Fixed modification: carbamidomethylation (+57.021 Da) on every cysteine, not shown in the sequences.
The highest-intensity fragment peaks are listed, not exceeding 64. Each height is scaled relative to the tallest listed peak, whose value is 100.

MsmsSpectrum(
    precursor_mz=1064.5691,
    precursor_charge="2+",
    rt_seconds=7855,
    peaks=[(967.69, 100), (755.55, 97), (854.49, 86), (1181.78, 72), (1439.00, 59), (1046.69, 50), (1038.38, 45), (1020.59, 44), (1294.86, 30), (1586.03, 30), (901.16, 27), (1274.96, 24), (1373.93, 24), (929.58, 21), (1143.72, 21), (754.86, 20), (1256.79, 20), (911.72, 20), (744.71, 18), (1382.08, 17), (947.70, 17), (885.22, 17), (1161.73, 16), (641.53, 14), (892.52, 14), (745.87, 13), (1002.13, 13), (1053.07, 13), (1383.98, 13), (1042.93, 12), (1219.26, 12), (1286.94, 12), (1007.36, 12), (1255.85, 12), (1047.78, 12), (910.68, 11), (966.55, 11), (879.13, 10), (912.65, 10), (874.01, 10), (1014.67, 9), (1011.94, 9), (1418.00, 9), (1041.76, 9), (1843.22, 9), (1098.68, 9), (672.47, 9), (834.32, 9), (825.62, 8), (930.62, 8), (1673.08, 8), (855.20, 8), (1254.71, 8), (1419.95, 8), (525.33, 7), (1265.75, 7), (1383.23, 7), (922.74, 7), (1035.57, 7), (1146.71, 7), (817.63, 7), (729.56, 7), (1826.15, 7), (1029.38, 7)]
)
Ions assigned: y6 = 641.53, y7 = 755.55, y8 = 854.49, y9 = 967.69, y11 = 1181.78, y12 = 1294.86, y14 = 1439.00, y15 = 1586.03, y17(2+) = 901.16, b9 = 947.70, b11 = 1161.73, b12 = 1274.96, b13 = 1373.93, b16 = 1673.08, b18 = 1843.22, b5-H2O = 525.33, b6-H2O = 672.47, b7-H2O = 729.56, b8-NH3 = 817.63, b9-H2O = 929.58, b11-H2O = 1143.72, b12-H2O = 1256.79, b18-NH3 = 1826.15
Best match: EVVSQFGSLDVLVNNAGITR[Label:13C(6)15N(4)] (confidence 0.99)
Molecular formula: C86[13C]6H152N22[15N]4O31
Theoretical neutral mass: 2127.1200 Da
Precursor error: +1.7 ppm
Explained intensity: 56%
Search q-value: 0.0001
Order not shown by the fragments: E1-V3, S4-Q5, G7-S8, D10-V11, N15-A16, G17-I18, T19-R20

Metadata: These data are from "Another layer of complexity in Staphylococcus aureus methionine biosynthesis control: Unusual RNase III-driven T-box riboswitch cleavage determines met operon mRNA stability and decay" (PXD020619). Taxonomy: Staphylococcus aureus subsp. aureus str. Newman. Protease for the digest: trypsin. Acquired with CID fragmentation. Expect fragment mass errors of up to 0.5 m/z.